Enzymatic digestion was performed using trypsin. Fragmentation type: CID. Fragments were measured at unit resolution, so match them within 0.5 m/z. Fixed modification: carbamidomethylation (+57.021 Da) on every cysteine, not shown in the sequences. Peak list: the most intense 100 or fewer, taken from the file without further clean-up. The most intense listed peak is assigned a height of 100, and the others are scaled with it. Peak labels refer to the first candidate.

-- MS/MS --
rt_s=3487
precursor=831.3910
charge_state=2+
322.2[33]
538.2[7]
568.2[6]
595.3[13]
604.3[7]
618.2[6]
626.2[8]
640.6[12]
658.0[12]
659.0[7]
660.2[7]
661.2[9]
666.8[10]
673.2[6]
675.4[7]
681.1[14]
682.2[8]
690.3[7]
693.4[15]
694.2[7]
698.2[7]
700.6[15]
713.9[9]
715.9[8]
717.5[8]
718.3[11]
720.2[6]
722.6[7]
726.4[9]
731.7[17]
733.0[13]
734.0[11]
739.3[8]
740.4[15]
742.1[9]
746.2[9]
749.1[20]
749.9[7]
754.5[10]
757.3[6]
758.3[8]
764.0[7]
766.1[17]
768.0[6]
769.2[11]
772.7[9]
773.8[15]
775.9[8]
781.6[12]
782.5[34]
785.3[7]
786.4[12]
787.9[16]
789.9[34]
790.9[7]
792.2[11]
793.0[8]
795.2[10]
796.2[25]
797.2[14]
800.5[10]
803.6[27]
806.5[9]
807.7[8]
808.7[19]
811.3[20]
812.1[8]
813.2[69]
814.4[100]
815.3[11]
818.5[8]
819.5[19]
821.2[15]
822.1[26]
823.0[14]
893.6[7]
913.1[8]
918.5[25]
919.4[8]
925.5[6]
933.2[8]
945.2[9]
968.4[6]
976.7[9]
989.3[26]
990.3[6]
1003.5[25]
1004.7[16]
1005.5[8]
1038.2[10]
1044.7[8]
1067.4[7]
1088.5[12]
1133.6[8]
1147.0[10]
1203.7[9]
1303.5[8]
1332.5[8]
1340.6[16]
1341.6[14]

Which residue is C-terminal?
Arginine, written R.

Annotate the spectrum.
322.2  y2
595.3  y5
666.8  y12^2
673.2  b6
726.4  b7-18
787.9  y14^2
813.2  b8-18
814.4  y7-17 or b8-17
918.5  y8
919.4  y8+i
968.4  b9
989.3  y9
990.3  y9+i
1067.4  b10
1088.5  y10
1203.7  y11
1332.5  y12
1340.6  b13
1341.6  b13+i

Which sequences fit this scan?
SLEEDVASHVTGDFR
Confidence: 99%

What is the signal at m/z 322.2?
The peak at m/z 322.2 is y2: the last 2 residues (FR), charge 1+.

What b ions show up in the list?
b6, b9, b10 and b13.